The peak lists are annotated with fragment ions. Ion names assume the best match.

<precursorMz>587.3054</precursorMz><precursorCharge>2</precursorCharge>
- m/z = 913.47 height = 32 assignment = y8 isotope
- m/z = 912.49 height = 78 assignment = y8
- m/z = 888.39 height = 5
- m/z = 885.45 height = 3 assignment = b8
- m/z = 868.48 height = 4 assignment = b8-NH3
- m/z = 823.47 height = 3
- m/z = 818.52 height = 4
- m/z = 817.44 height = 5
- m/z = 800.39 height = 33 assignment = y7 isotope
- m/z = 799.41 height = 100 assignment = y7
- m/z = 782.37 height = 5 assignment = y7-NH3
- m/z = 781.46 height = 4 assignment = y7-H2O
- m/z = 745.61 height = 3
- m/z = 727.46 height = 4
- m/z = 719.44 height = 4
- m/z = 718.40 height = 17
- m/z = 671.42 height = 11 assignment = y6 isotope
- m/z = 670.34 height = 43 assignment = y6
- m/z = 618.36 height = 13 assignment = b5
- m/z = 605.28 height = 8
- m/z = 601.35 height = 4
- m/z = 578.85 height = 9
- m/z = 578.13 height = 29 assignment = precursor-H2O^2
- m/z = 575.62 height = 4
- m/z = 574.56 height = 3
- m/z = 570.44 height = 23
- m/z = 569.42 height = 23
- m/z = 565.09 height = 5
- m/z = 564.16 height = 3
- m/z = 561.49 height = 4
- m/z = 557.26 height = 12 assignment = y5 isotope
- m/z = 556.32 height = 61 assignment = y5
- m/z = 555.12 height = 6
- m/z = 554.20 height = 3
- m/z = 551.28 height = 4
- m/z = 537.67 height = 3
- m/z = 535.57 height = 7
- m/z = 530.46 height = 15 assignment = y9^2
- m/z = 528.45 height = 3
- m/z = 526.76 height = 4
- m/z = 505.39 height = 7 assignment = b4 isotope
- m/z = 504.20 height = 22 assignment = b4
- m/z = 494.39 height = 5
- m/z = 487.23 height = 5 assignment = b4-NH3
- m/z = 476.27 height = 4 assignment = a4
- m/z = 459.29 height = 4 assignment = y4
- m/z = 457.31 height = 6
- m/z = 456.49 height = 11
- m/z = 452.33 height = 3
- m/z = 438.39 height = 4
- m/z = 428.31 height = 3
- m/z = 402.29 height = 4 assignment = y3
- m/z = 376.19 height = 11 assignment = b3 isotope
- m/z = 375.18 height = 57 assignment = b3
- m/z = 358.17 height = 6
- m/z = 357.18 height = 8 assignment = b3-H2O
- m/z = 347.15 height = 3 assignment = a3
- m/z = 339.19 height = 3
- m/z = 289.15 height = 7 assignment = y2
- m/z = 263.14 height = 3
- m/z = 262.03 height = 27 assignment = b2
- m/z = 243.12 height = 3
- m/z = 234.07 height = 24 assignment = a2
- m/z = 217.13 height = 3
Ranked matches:
1) NFIENPGLNR, probability 99%
Modified residues: none | Molecular formula: C51H80N16O16 | Calculated monoisotopic mass: 1172.5938 Da | Matched intensity: 75% | Bonds covered: 8 of 9 | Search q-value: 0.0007 | Observed mass: 1172.596 Da | Residues whose order the peaks leave open: N9-R10

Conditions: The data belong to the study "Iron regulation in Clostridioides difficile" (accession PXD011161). The sample was prepared from Clostridioides difficile 050-P50-2011. The sample: material: cells (cytoplasmic proteome); genotype: wild type; treatment: high iron; dose: 15 µM iron; time: exponential growth phase; medium: Clostridium difficile minimal medium (CDMM). The digestion used trypsin. Acquisition details: instrument LTQ Orbitrap Elite, fragmentation CID. Low-resolution MS/MS; allow 0.5 m/z on fragment masses.